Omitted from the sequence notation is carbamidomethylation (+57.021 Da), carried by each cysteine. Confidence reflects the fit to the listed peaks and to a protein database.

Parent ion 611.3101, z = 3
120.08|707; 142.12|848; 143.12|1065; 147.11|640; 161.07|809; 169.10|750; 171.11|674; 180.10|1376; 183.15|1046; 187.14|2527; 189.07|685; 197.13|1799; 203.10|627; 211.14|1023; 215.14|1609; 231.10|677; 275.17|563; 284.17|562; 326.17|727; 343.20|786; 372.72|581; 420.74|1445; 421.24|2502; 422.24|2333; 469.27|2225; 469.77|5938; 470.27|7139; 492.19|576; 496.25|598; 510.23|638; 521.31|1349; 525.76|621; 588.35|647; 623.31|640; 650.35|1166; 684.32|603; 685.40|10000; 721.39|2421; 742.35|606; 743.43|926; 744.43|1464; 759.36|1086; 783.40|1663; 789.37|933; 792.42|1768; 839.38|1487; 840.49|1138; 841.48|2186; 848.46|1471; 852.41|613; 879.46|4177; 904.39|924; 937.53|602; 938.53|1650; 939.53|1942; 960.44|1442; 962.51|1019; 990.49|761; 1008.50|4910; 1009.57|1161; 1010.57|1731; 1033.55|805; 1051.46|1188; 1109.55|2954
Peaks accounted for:
y1 147.11
y2 284.17
y4 496.25
y7 783.40
b5 510.23
b6 623.31
b8 839.38
y8-NH3 879.46
Call: SEHGVITDPISLSPDHK [probable, 90%]
Chemical formula: C79H126N22O28; Error: -1.5 ppm; Intensity explained: 10%; Backbone bonds with an ion: 7 of 16; Observed mass: 1830.908 Da
Probably mixed in: GMANYPAAAISR, 2+, precursor 611.31. Ions: b2 189.07, y6 588.35, y7 685.40, y8 848.46, y9 962.51

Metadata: Organism(s): Moorella thermoacetica ATCC 39073. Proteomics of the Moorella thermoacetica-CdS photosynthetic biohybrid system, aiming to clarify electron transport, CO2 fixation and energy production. The sample: strain: ATCC 39073. Proteins were digested with trypsin. Mass spectrometer: Orbitrap Fusion Lumos. Fragmentation method: HCD.